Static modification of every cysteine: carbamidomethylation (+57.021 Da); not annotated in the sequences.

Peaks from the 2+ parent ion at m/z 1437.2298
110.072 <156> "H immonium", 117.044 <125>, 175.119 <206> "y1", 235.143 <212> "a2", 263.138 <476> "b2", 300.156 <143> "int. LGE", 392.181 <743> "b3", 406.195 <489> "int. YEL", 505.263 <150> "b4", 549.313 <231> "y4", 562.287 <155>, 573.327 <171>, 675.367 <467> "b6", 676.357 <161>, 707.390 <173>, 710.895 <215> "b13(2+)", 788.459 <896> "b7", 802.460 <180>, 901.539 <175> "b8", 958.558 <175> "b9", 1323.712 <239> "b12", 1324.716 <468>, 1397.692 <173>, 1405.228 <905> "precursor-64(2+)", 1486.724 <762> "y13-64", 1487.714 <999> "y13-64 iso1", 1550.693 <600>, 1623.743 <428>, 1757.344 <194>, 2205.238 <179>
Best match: VYELLGLLGEVHPSEM(+15.99)INNAENLFR, 0.90
PTMs: oxidation on M16
Monoisotopic mass: 2872.4429 Da
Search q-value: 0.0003
Protein match: DNA-dependent protein kinase catalytic subunit (PRKDC, P78527)
Position in protein: 174-198
Protein's organism: Homo sapiens
Neutral mass: 2872.445 Da
Stretches of unproven order: V1-Y2, L5-G6, E10-H12, S14-E21, N22-F24

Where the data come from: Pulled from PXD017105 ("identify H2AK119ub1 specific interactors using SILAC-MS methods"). The sample was obtained from Homo sapiens. Sample conditions: strain: HEK293T; material: nuclear extract pull-down; extract: mononucleosome pull-down, in-gel digest; bait: H2AK119ub1 mononucleosome and unmodified H2A mononucleosome mixed. Proteolysis: trypsin. How were the spectra acquired? On Q Exactive, using HCD.